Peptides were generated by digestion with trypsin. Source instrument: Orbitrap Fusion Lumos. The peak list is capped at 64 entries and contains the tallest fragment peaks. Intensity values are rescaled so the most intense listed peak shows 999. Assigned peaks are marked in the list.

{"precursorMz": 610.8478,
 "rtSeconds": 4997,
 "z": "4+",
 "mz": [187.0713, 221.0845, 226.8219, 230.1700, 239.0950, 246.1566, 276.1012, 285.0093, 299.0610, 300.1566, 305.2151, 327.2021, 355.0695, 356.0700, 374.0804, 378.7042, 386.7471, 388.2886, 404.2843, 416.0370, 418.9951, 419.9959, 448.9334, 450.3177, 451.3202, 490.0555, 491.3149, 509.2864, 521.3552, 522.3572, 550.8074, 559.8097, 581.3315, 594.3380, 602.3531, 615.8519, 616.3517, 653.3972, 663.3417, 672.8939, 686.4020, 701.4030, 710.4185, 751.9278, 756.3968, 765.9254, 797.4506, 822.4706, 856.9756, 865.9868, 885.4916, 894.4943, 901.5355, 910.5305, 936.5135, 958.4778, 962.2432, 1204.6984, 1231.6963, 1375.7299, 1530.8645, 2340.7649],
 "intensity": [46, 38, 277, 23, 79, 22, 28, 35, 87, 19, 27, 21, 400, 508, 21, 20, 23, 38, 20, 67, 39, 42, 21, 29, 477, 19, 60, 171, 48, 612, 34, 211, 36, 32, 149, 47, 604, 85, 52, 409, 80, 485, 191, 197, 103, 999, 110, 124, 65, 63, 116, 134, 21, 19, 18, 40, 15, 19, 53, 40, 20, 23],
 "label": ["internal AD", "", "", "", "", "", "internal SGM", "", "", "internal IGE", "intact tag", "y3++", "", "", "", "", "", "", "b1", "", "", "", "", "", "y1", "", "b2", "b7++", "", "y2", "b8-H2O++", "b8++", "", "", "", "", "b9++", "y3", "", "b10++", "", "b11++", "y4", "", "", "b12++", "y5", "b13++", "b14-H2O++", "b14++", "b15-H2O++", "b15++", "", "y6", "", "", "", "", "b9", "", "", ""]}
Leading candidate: (tmtpro)-VSRPSADTIIGELSGMAK(tmtpro) (prob. 99%)
Formula: C93[13C]14H184N24[15N]4O33S
Calculated mass: 2439.3652 Da
Share of listed intensity explained: 66%
Bonds covered: 13 of 17